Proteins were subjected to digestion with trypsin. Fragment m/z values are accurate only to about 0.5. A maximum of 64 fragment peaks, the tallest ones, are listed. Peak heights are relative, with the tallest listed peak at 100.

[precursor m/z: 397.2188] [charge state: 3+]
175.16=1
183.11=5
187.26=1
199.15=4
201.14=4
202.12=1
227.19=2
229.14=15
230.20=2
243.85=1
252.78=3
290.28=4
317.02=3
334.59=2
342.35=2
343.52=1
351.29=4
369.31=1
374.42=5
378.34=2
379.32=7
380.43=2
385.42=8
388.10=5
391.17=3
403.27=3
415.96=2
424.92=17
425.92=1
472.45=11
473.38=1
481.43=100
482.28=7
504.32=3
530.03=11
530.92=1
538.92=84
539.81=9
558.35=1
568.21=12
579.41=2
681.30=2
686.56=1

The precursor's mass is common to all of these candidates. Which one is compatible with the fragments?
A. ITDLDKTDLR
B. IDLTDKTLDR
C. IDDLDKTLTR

B. Matching the b and y ions to the spectrum gives 11 for A, 16 for B and 4 for C.

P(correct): 99%
Ion assignments: 201.14 is a2; 229.14 is b2; 252.78 is y4 2+; 290.28 is y2; 317.02 is y5 2+; 342.35 is b3; 374.42 is y6 2+; 385.42 is b7-H2O 2+; 403.27 is y3; 424.92 is y7 2+; 472.45 is y8-H2O 2+; 481.43 is y8 2+; 504.32 is y4; 530.03 is y9-H2O 2+; 538.92 is y9 2+; 558.35 is b5